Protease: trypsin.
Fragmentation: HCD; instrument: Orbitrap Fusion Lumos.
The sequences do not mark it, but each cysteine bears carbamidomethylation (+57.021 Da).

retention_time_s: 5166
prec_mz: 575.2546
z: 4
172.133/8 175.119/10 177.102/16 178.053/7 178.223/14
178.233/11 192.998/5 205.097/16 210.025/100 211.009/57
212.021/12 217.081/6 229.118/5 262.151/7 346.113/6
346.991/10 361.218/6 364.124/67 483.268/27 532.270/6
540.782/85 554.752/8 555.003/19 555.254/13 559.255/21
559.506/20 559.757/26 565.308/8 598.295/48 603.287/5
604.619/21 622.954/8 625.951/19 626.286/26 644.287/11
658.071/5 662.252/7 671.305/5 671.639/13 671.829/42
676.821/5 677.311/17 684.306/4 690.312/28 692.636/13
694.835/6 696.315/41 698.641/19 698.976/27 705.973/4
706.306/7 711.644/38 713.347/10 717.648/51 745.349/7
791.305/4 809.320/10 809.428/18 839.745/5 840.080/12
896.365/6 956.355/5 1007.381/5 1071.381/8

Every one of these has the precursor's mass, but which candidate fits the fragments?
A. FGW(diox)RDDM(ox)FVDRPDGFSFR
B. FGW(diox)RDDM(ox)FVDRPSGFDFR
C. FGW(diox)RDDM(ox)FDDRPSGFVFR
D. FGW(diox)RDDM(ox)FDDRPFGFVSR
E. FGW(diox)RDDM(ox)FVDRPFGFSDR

Option: D; peptide: FGW(diox)RDDM(ox)FDDRPFGFVSR. In terms of matched b and y ions, the counts are 10 for A, 10 for B, 13 for C, 16 for D and 10 for E.

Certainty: 0.85
Peak identities:
175.12 → y1+
177.10 → a2+
205.10 → b2+
262.15 → y2+
361.22 → y3+
483.27 → y8++
532.27 → y9-NH3++
540.78 → y9++
559.26 → prec-CH4SO++++
559.51 → prec-CH4SO++++ isotope
559.76 → prec-CH4SO++++ 2nd isotope
565.31 → y5+
598.30 → y10++
625.95 → y15+++
626.29 → y15+++ isotope
671.83 → y11++
698.64 → y16+++
698.98 → y16+++ isotope
713.35 → y12-CH4SO++
717.65 → y17+++
745.35 → y12++
791.31 → b6-H2O+
809.32 → b6+
809.43 → y7+
956.36 → b7+